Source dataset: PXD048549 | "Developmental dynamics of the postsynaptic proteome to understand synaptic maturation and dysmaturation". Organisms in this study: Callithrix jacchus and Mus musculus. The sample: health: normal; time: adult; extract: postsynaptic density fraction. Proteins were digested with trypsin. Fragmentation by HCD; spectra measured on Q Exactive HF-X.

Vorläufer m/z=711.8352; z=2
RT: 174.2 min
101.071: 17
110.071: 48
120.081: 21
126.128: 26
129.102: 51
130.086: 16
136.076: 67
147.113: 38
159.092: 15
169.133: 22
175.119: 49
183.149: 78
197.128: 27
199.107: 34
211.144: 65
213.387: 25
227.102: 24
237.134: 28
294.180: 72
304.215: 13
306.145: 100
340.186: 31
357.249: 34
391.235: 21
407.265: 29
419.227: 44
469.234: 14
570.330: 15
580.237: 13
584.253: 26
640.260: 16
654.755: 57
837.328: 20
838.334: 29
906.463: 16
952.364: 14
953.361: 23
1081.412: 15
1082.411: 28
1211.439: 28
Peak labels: 101.07 [a2]; 129.10 [y1-H2O]; 130.09 [y1-NH3]; 147.11 [y1]; 357.25 [y3]; 906.46 [y8]
Shortlist:
#1 AGLNC[Carboxymethyl]STETMPIK | 0.90
Formula: C58H99N15O22S2
Monoisotopic mass: 1421.6531 Da
Precursor mass error: +2.0 ppm
Explained intensity: 13%
Bonds covered: 3 of 12
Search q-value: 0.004
Stretches of unproven order: A1-C5, S6-M10, P11-I12